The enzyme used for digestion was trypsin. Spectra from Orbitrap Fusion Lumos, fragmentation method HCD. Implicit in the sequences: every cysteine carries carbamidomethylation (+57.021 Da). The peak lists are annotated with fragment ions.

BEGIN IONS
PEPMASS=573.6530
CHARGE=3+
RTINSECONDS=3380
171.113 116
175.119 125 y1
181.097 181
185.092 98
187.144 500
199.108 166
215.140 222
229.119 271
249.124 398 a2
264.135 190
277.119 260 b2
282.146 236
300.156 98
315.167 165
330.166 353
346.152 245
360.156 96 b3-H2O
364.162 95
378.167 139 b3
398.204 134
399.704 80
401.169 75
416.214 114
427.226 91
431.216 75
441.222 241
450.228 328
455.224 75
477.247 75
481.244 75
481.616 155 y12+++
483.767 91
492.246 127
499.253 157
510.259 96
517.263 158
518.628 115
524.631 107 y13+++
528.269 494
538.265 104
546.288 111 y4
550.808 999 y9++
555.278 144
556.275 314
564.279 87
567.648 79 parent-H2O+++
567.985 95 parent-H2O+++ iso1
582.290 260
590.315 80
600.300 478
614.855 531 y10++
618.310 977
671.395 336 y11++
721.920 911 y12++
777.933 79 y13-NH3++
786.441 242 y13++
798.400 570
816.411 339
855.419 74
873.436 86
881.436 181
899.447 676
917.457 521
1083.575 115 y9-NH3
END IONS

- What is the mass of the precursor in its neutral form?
  1717.937 Da, from (m/z − 1.00728) × 3.

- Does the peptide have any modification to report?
  No, none.

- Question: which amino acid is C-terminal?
  R = arginine.

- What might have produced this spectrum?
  {"FETLKPSTLRELER": "99%"}